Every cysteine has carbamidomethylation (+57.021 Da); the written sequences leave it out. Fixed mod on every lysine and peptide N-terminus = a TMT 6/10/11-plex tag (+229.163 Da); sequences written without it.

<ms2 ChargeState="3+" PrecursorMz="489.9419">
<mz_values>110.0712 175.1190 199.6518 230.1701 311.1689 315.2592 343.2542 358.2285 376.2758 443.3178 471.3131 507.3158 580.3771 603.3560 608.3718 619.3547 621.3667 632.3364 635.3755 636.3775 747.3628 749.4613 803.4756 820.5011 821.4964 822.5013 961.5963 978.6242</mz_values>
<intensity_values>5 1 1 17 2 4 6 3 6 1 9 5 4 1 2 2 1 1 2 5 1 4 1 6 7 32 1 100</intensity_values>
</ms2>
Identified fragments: whole tag at 230.1701, b2 at 471.3131, Imm-H at 110.0712, a3 at 580.3771, b1 at 358.2285, b3 at 608.3718, y6 at 747.3628, y1 at 175.1190, a2 at 443.3178, y5 at 632.3364
Match: QLHIDTLENR (90%)
Elemental formula: C60[13C]4H107N18[15N]O20
Monoisotopic mass: 1466.8044 Da
Precursor error: -0.4 ppm
Intensity explained: 19%
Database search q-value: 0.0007

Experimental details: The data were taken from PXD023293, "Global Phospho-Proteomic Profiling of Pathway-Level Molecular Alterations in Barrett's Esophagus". The analysed material came from Homo sapiens. Sample details: material: esophageal biopsy; multiplexed: Barrett's esophagus, paired adjacent normal and non-Barrett's control biopsies. Proteins were cut into peptides with trypsin. Acquired on Q Exactive HF-X. Note that fragments of known charge are reported as if singly charged.